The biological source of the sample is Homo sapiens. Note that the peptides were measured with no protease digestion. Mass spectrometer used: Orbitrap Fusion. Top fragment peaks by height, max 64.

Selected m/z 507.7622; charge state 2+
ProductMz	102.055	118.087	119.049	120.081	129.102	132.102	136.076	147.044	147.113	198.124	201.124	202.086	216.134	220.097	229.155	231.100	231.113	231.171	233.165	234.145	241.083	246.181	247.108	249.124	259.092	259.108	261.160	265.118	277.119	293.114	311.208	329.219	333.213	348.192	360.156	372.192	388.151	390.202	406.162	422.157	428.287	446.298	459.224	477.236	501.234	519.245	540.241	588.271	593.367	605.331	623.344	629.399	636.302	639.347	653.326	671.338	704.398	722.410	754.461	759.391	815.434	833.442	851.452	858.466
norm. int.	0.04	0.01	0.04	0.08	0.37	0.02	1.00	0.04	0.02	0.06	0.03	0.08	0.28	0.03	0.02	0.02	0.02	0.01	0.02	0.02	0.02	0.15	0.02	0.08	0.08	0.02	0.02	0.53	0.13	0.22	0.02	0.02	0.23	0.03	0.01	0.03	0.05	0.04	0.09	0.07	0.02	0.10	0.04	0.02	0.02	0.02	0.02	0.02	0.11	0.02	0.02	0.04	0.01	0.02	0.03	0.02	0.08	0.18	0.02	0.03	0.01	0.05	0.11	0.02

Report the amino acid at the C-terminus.
Valine [V].

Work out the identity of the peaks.
118.087	y1 +V
246.181	y2 +K
333.213	y3 +S
446.298	y4 +L
593.367	y5 +F
722.410	y6 +E
851.452	y7 +E
293.114	b2 +YE
422.157	b3 +E
229.155	y2-NH3
428.287	y4-H2O
704.398	y6-H2O
833.442	y7-H2O
265.118	a2
198.124	internal SK-H2O
201.124	internal LS
216.134	internal SK
231.100	internal EE-CO
233.165	internal FL-CO
241.083	internal EE-H2O
249.124	internal EF-CO
259.092	internal EE
259.108	internal EF-H2O
261.160	internal FL
277.119	internal EF
311.208	internal LSK-H2O
329.219	internal LSK
348.192	internal FLS
372.192	internal EFL-H2O
388.151	internal EEF-H2O
390.202	internal EFL
406.162	internal EEF
477.236	internal EFLS
519.245	internal EEFL
102.055	immonium E
120.081	immonium F
136.076	immonium Y

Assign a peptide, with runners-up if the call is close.
YEEFLSKV 99%